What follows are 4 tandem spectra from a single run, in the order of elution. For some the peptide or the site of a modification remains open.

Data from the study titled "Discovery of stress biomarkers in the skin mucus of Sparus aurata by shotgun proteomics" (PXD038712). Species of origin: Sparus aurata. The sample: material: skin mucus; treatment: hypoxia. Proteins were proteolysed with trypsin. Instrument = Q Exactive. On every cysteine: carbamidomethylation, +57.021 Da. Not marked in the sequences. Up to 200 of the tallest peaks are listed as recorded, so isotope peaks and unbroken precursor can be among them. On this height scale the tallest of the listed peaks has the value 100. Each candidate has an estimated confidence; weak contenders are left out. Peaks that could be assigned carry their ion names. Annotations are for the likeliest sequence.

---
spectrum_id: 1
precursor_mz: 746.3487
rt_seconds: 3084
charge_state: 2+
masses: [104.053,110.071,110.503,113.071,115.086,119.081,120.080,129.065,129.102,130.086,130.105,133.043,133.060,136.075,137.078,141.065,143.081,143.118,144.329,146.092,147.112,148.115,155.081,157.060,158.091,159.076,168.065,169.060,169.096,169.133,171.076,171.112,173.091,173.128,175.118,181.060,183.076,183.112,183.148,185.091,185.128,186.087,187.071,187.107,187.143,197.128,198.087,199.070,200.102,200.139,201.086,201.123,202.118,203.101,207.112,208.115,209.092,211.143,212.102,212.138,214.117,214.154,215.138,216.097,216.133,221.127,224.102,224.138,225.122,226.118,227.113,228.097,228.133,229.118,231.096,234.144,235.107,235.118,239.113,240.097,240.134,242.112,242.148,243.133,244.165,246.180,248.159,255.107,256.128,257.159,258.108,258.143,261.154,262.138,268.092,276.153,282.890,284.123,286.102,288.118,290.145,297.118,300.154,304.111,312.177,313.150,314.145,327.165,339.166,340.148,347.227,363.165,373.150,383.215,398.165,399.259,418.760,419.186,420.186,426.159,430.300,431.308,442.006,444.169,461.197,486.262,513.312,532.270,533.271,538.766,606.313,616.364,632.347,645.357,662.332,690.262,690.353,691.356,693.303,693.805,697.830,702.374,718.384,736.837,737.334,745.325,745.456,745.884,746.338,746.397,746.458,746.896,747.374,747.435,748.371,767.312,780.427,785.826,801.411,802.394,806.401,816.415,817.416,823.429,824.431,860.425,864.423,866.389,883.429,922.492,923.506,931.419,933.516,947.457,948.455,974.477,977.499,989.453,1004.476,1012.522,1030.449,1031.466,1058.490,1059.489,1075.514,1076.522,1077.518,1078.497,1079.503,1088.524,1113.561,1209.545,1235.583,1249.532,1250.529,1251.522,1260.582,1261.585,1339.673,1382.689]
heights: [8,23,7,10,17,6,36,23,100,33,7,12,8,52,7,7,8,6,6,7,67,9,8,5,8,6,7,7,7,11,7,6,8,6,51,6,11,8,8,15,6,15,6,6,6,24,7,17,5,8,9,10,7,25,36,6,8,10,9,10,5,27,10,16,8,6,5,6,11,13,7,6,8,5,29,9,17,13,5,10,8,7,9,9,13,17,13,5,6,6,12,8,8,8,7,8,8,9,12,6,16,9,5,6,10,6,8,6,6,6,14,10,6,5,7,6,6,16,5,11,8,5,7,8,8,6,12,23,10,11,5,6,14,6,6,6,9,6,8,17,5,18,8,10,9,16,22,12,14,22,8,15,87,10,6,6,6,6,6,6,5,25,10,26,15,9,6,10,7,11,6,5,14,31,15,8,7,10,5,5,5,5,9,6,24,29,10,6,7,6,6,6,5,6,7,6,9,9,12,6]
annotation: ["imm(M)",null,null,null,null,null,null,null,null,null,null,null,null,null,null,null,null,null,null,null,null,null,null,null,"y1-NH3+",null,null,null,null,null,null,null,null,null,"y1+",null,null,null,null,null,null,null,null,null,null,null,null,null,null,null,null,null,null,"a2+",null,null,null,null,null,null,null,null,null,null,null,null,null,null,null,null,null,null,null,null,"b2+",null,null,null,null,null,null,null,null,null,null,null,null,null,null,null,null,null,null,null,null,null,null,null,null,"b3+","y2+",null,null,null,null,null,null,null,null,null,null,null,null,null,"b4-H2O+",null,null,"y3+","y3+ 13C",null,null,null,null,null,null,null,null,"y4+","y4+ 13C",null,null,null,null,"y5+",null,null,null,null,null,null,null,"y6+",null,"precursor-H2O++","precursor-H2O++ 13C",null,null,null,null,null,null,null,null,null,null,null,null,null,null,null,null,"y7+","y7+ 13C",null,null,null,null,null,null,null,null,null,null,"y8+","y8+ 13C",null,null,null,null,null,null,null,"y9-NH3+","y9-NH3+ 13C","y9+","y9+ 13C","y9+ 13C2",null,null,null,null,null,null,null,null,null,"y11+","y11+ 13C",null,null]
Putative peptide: TEGQQMNGIIEDR picked at isotope +1
How sure: 0.99
Close rivals: n/a

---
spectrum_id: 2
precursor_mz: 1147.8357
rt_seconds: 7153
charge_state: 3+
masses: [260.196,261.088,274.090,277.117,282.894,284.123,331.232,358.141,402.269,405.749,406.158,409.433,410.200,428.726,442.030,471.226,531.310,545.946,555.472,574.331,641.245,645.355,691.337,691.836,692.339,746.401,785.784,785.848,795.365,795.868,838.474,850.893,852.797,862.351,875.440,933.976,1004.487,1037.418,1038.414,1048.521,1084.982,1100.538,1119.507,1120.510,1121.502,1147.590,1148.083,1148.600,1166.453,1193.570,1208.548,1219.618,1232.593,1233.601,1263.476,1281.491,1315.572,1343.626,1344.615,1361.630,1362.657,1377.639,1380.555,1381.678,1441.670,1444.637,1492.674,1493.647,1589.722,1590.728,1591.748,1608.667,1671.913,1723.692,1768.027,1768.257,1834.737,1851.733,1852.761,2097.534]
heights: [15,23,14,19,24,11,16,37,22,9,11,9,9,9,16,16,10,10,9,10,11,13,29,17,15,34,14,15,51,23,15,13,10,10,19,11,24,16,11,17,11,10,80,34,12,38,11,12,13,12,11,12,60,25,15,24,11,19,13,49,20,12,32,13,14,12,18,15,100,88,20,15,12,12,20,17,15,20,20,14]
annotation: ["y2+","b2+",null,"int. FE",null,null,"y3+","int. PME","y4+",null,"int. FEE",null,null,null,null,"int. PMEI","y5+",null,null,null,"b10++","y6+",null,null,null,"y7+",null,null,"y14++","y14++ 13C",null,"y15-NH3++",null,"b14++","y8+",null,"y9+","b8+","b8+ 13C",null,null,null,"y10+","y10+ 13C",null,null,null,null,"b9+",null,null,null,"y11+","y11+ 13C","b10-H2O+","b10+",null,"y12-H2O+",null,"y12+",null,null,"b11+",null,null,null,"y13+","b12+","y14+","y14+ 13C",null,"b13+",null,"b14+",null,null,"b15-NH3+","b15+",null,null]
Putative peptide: EMFEEDKQEDVLDDQPMEIDEETNEAALK picked at isotope +1
How sure: 0.98
Close rivals: n/a

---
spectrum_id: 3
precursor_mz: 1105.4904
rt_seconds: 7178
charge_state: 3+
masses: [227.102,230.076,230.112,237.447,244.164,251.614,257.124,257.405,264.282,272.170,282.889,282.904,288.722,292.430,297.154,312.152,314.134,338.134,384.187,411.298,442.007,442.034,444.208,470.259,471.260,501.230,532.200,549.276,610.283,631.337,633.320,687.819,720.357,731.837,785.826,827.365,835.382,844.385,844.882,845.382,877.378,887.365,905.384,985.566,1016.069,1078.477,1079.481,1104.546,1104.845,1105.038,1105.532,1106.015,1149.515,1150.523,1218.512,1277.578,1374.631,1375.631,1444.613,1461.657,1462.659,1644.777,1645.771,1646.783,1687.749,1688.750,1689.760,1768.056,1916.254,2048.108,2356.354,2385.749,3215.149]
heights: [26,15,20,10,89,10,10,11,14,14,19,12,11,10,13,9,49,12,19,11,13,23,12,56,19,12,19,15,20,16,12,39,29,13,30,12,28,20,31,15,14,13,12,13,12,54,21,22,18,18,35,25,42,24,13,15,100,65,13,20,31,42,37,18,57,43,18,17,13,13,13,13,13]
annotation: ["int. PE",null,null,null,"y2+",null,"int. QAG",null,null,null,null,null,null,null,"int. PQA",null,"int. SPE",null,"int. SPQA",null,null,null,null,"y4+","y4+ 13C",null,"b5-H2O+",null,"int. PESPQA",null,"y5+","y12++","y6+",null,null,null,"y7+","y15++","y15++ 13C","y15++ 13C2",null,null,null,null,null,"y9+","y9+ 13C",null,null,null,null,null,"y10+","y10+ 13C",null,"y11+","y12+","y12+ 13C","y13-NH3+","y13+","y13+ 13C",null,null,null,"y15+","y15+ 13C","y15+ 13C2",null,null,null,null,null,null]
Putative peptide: SEGFELYNNSVQNGSPESPQAGWDSYPEPK picked at isotope +1
How sure: 0.60
Close rivals: SEGFELYNNSVQN[+0.9840]GSPESPQAGWDSYPEPK (confidence 0.20); something unlisted (confidence 0.20)

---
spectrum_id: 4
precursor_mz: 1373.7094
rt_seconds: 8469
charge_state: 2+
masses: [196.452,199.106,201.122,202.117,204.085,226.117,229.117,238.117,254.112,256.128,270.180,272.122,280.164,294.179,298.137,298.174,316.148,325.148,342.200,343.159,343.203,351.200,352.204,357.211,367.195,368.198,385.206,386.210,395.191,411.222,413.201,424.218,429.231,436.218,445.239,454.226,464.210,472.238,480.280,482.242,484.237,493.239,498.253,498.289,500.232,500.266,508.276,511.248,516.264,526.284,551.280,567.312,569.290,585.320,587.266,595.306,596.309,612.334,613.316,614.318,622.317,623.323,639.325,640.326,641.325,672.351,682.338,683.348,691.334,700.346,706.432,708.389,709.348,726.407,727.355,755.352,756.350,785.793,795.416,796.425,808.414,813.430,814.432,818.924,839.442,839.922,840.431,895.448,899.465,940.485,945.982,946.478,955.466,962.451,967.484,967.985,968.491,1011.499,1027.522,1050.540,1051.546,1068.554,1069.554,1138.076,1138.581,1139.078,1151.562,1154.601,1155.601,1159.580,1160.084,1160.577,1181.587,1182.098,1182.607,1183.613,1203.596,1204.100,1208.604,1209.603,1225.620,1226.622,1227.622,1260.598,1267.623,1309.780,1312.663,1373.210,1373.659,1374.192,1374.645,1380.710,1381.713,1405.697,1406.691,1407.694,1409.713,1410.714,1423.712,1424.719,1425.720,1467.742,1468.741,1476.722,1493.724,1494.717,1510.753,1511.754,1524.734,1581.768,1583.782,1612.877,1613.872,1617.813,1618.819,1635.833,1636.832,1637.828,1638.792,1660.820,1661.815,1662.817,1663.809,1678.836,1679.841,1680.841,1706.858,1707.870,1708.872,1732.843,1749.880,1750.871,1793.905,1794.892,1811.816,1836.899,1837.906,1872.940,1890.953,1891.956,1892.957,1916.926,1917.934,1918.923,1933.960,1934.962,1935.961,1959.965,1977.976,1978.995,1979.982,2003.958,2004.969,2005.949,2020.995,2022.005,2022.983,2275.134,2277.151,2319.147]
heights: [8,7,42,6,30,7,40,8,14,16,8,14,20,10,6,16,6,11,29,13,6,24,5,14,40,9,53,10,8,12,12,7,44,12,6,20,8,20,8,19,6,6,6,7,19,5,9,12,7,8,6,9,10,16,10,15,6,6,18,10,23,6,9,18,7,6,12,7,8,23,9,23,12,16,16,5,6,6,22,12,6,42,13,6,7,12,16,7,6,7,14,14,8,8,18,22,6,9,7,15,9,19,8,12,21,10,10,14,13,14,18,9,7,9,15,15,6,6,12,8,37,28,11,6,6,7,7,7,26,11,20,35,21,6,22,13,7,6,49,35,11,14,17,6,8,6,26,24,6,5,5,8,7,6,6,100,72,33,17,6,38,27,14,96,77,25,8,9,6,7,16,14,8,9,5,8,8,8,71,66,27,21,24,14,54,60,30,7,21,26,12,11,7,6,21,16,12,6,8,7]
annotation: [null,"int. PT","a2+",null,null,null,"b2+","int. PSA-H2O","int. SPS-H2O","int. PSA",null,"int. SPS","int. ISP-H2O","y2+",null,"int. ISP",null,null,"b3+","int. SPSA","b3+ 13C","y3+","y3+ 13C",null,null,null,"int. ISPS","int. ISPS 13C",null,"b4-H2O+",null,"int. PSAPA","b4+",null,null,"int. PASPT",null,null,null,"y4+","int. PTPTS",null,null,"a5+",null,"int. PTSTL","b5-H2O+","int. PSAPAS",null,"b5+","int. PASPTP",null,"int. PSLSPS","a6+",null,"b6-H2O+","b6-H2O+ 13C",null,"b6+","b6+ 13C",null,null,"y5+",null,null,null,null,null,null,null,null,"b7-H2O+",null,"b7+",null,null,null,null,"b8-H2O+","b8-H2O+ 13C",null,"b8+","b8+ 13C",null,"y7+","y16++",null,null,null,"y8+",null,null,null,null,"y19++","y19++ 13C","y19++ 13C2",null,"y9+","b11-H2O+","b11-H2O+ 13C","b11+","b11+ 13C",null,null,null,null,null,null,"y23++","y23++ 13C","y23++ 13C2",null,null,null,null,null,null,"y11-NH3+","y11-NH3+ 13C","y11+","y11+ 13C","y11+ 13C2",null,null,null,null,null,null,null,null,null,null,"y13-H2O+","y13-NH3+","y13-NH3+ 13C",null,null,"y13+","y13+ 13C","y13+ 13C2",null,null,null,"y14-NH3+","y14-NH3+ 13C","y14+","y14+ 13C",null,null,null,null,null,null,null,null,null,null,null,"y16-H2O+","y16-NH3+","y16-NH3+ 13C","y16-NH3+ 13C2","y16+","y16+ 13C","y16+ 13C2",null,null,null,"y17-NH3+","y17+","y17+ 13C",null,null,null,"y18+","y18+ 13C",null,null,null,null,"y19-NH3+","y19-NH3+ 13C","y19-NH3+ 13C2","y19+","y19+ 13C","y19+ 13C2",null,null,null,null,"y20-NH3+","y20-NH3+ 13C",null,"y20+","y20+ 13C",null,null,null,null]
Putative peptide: DIISPSLSPSAPASPTPTSTLSR[+0.9840]MGFK
How sure: 0.90
Close rivals: n/a